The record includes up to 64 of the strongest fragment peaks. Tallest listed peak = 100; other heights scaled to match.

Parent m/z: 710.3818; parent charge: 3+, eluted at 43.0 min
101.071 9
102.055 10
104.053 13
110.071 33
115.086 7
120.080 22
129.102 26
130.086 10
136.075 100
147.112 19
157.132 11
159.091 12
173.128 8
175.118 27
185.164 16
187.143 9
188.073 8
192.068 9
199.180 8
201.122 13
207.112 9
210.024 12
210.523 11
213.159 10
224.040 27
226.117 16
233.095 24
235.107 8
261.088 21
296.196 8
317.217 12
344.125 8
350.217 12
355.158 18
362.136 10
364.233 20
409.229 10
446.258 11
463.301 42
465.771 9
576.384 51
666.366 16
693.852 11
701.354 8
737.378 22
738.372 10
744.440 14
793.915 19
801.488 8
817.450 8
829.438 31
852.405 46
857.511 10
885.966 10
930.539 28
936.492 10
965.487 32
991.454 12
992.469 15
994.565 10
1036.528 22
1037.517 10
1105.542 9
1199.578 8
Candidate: ILHVIPQEYAIDYQEGIK
Confidence: 0.99
Molecular formula: C99H153N23O29
Theoretical neutral mass: 2128.1205 Da
Matched intensity: 56%
Cleavages seen: 12 of 17
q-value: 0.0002
Peak annotations:
mz,ion
101.071,immonium Q
102.055,immonium E
110.071,immonium H
129.102,y1-18
130.086,y1-17
136.075,immonium Y
147.112,y1
185.164,internal-VI-28
199.180,a2
207.112,internal-YA-28
213.159,internal-VI
226.117,internal-PQ
235.107,internal-YA
317.217,y3
350.217,internal-LHV
355.158,internal-PQE
364.233,b3
446.258,y4
463.301,b4
465.771,b8(2+)
576.384,b5
737.378,y6
801.488,b7
852.405,y7
930.539,b8
965.487,y8
1036.528,y9
1199.578,y10

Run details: The digest was prepared with trypsin. The mass spectrometer used for acquisition was Q Exactive HF.